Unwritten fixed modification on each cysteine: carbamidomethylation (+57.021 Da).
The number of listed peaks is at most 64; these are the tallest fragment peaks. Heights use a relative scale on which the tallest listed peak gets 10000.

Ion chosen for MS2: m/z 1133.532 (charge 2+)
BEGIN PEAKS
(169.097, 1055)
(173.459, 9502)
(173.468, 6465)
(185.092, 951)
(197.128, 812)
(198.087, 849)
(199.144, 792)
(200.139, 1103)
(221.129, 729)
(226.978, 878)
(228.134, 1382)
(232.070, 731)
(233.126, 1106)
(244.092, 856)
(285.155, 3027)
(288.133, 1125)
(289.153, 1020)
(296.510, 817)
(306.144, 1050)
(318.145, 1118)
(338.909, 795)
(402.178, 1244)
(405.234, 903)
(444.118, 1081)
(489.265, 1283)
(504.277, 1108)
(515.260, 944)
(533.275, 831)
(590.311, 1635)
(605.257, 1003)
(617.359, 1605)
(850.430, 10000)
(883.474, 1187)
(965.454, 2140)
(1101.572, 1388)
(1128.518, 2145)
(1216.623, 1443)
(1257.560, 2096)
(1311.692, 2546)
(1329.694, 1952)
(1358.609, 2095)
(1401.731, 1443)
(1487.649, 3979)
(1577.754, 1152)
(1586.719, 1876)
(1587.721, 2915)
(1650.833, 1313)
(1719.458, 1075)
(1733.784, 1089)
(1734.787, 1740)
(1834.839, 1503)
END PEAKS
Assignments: 200.139 a(2), 228.134 b(2), 285.155 b(3), 288.133 internal GFT-H2O, 306.144 internal GFT, 489.265 y(4), 515.260 b(5)-H2O, 533.275 b(5), 590.311 y(5), 605.257 internal PYTNE, 850.430 y(7), 965.454 y(8), 1128.518 y(9), 1257.560 y(10), 1358.609 y(11), 1487.649 y(12), 1586.719 y(13), 1587.721 y(13) isotope, 1733.784 y(14), 1734.787 y(14) isotope, 1834.839 y(15)
Candidate peptides:
1. INGFTFVETEYDPYTNEVK (very strong)
Modifications: none
Matched intensity: 48%
Bonds covered: 13 of 18
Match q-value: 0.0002
Residues the ladder does not order: I1-N2, P13-Y14, N16-K19

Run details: Cecal microbial cells incubated anaerobically at 37 °C in 10-fold diluted Gifu medium with 4 g/l inulin or U-13C-inulin; proteins trypsin-digested; label-free DDA LC-MS/MS on Orbitrap Fusion. Proteolytic enzyme: trypsin. The measurements used Orbitrap Fusion as the mass spectrometer and HCD for fragmentation.